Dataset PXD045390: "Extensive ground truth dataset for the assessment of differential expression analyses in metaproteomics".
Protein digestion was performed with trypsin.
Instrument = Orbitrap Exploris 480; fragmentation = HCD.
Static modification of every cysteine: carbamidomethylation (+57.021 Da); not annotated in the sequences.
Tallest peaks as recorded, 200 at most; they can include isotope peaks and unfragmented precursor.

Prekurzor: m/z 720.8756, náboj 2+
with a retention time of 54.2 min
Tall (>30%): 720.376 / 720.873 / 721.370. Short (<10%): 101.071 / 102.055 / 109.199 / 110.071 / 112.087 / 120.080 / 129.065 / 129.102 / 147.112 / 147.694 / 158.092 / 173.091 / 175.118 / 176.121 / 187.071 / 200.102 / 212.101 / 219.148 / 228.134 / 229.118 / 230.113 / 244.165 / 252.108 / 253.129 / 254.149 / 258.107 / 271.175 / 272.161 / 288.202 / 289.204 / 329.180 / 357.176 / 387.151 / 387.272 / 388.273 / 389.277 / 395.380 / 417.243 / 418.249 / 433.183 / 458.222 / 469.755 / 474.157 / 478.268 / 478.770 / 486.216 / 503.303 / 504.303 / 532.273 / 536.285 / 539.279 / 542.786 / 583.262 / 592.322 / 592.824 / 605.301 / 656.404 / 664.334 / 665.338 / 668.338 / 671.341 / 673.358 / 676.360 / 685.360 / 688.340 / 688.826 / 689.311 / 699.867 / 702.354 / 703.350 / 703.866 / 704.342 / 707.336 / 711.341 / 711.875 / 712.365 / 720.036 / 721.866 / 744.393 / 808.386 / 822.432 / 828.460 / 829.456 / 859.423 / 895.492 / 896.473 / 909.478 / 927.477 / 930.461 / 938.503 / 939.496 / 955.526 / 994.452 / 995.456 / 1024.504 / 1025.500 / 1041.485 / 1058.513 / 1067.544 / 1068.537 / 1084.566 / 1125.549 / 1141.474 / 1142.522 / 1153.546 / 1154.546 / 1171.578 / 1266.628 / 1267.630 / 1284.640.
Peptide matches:
1. AGEVEPGLRDEIR (prob. 99%)
Modified residues: none; Molecular formula: C60H101N19O22; Calculated monoisotopic mass: 1439.7369 Da; Share of listed intensity explained: 70%; Bonds covered: 10 of 12; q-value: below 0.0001; Organism: Rhizobium johnstonii; Neutral mass: 1439.737 Da; Order not fixed by the main ion series: G7-R9
Annotated peaks: precursor^2 isotope 721.370, precursor^2 720.873, y2 288.202, y8^2 478.268, b11 1153.546, y1 175.118, y8-NH3 938.503, b11 isotope 1154.546, b10 1024.504, y10^2 592.322, y3 417.243, precursor^2 2nd isotope 721.866, y8^2 isotope 478.770, b3 258.107, b12 1266.628, precursor-NH3^2 712.365, precursor-H2O^2 711.875, b10 isotope 1025.500, y10^2 isotope 592.824, y9-NH3 1067.544, y8 955.526, b4 357.176, y2-NH3 271.175, b12 isotope 1267.630, b5 486.216, y2 isotope 289.204, a2 101.071, y4 532.273, a4 329.180, a11 1125.549, y1 isotope 176.121, b2 129.065, y8-NH3^2 469.755, a3 230.113, imm(R-NH3) 112.087, y1-NH3 158.092, a5 458.222, internal-EV 229.118, y9 1084.566, y9^2 542.786, b6 583.262, b9 909.478, internal-PGLRDE 668.338, y3 isotope 418.249, imm(E) 102.055, y12^2 685.360, internal-GE 187.071, y5-NH3 671.341, y12-H2O^2 676.360